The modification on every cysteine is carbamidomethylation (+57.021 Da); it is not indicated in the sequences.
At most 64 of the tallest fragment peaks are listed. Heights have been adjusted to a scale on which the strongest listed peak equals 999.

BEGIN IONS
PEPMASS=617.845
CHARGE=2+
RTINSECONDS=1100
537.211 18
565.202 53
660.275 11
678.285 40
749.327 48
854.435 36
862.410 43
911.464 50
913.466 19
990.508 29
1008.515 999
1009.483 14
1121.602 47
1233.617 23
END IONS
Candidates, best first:
  ILPGSCYIALK	0.90
Chemical formula: C57H95N13O15S
Matched intensity: 81%
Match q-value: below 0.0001
Protein match: UDP-N-acetylmuramoyl-L-alanyl-D-glutamate--2,6-diaminopimelate ligase (murE, B2UPL3)
Protein positions: 33-43
Observed mass: 1233.675 Da
Stretches of unproven order: S5-K11
Peaks accounted for: y7 854.435, y8 +G 911.464, y9 +P 1008.515, y10 +L 1121.602, y9-H2O 990.508

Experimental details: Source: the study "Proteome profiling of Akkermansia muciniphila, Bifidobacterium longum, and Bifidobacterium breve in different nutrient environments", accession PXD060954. The sample derives from Akkermansia muciniphila ATCC BAA-835. Experimental condition: strain: ATCC BAA-835; treatment: monoculture; medium: BHI base medium; material: cell pellet; time: 24 h. Proteins were cut into peptides with trypsin. Spectra were acquired on timsTOF Pro.